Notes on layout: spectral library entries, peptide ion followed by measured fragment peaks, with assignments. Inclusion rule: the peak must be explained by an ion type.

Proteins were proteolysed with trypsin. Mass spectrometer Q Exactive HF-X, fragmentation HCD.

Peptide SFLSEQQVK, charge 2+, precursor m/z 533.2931
101.07,9 = imm Q
120.08,46 = imm F
129.10,22 = y1-H2O
130.09,11 = y1-NH3
147.11,20 = y1
207.12,100 = a2
235.11,37 = b2
330.18,22 = b3-H2O
502.31,15 = y4
718.38,44 = y6
831.47,38 = y7
Match confidence: 98%

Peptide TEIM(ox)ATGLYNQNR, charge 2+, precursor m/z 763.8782
136.08,7 = imm Y
175.12,9 = y1
191.09,5 = M(ox)A-CO internal
203.11,27 = a2
219.08,15 = M(ox)A internal
231.10,100 = b2
261.13,28 = IM(ox) internal
289.17,10 = y2
302.12,5 = M(ox)AT-H2O internal
320.13,6 = M(ox)AT internal
326.18,7 = b3-H2O
332.17,11 = IM(ox)A internal
344.19,31 = b3
417.23,11 = y3
433.22,6 = IM(ox)AT internal
473.21,5 = b4-H2O
491.22,22 = b4
498.26,6 = b5-CH4SO
531.27,32 = y4
534.26,5 = a5
544.25,7 = b5-H2O
562.26,11 = b5
583.28,8 = y10-H2O++
592.29,9 = y10++
616.83,9 = y11-CH4SO++
639.83,7 = y11-H2O++
645.30,5 = b6-H2O
648.83,15 = y11++
694.34,51 = y5
702.32,5 = b7-H2O
731.88,14 = p-CH4SO++
754.87,9 = p-H2O++
807.42,18 = y6
815.40,5 = b8-H2O
864.44,91 = y7
948.46,5 = y8-NH3
965.49,82 = y8
1019.50,6 = y9-NH3
1036.53,98 = y9
1119.57,22 = y10-CH4SO
1183.57,39 = y10
1232.66,7 = y11-CH4SO
1296.66,10 = y11
Match confidence: 99%

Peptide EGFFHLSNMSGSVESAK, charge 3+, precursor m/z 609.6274
102.06,21 = a1
104.05,84 = imm M
110.07,24 = imm H
120.08,82 = imm F
129.10,57 = y1-H2O
130.09,14 = y1-NH3
147.11,36 = y1
201.13,35 = y2-NH3
218.15,12 = y2
229.12,43 = VE internal
305.19,31 = y3
434.23,29 = y4
533.30,24 = y5
600.26,33 = b5-H2O
620.34,28 = y6
677.36,100 = y7
764.39,99 = y8
800.38,19 = b7-H2O
914.43,51 = b8-H2O
932.44,19 = b8
1045.46,12 = b9-H2O
Match confidence: 99%